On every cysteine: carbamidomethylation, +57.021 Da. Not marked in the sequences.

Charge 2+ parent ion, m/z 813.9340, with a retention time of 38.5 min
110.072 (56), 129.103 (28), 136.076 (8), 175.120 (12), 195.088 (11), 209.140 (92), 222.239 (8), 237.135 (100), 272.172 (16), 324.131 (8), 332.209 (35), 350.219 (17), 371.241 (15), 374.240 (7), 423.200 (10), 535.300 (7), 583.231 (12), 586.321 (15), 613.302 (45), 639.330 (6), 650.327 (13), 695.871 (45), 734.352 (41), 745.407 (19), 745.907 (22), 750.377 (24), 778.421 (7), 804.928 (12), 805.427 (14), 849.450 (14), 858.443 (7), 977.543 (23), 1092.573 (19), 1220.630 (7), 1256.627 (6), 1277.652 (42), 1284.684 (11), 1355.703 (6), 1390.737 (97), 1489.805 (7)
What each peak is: y(1) +R (175.120); y(2) +P (272.172); y(3) +V (371.241); y(6) +SYE (750.377); y(7) +V (849.450); y(8) +K (977.543); y(9) +D (1092.573); y(10) +Q (1220.630); y(11) +G (1277.652); y(11)²⁺ (639.330); y(12) +L (1390.737); y(12)²⁺ (695.871); y(13) +V (1489.805); y(13)²⁺ (745.407); b(2) +HV (237.135); b(3) +L (350.219); b(5) +GQ (535.300); b(6) +D (650.327); b(7) +K (778.421); b(11) (1256.627); b(12) +V (1355.703); b(3)-H2O (332.209); a(2) (209.140); prec-H2O²⁺ (804.928); prec-NH3²⁺ (805.427); imm. H (110.072); imm. Y (136.076); y(13)²⁺ 13C (745.907)
Proposed peptide: HVLGQDKVSYEVPR [0.99]
Elemental formula: C72H115N21O22 | Monoisotopic mass: 1625.8526 Da | Precursor mass error: +0.5 ppm | Bonds covered: 11 of 13 | Organism: Homo sapiens | Order not shown by the fragments: S9-E11

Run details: The sample material stems from Homo sapiens. The protein sample was treated with trypsin for digestion. The technique used to fragment the peptides was HCD.